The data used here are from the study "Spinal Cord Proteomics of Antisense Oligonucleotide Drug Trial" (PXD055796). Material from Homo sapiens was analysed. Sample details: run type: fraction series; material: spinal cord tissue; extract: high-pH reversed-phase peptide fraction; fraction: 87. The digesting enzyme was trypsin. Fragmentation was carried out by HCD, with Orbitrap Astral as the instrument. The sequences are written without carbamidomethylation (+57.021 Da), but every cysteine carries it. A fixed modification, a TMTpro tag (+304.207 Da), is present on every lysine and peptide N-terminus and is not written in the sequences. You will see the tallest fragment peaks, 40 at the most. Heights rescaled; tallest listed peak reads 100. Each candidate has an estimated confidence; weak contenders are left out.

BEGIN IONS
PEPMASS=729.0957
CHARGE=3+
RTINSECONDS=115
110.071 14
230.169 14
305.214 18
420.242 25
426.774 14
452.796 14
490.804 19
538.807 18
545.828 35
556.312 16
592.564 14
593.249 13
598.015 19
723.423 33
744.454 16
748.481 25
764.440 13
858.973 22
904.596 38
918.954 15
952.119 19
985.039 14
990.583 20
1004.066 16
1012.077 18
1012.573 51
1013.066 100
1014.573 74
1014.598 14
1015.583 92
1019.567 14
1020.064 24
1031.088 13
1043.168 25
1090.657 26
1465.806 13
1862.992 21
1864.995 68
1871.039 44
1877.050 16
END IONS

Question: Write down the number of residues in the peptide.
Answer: 11 residues in total.

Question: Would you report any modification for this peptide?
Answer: No modifications to list.

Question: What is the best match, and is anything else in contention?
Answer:
1) DKQDADRPLSK, probability 0.99

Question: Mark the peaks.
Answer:
ion	m/z
y4	748.481
y5	904.596
y5++	452.796
y7	1090.657
y7++	545.828
b1	420.242
b2++	426.774
b3++	490.804
b10-H2O++	858.973
precursor-NH3+++	723.423
tag ion	305.214

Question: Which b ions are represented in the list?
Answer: b1, b2 and b3.

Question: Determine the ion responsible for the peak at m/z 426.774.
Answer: m/z 426.774 is identified as b2++, representing the first 2 residues (DK), charge 2+.

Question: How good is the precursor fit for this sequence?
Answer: Expected m/z 729.0967; deviation -1.4 ppm.